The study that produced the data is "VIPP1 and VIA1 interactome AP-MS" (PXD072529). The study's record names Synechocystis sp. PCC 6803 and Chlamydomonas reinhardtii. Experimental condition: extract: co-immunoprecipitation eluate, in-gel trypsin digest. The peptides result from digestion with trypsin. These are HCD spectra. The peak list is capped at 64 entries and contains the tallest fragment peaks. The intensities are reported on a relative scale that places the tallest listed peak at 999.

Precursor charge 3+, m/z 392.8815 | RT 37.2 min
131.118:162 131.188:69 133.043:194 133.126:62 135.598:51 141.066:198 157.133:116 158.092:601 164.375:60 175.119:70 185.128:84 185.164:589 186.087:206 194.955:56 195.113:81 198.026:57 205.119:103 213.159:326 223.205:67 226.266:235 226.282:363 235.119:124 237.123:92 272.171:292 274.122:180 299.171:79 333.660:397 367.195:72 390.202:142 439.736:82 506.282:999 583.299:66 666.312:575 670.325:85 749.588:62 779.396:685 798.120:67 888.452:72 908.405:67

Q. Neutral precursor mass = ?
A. Neutral mass = 3 × (m/z − 1.00728) = 1175.623 Da.

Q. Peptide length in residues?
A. It contains 10 residues.

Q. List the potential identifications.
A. NALVLC[+57.0215]PHPR
Est. probability: 0.99

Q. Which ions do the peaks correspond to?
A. 175.12 y1, 272.17 y2, 205.12 y3^2+, 506.28 y4, 666.31 y5, 333.66 y5^2+, 779.40 y6, 390.20 y6^2+, 439.74 y7^2+, 186.09 b2, 299.17 b3, 158.09 a2, 157.13 internal AL-28, 185.13 internal AL, 185.16 internal LV-28, 213.16 internal LV, 235.12 internal PH, 274.12 internal LC[+57.0215], 133.04 Imm-C(cam)

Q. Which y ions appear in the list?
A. y1, y2, y3, y4, y5, y6 and y7.

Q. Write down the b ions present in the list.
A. b2 and b3.

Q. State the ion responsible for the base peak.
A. Identity of m/z 506.282: y4 - the last 4 residues (PHPR), charge 1+.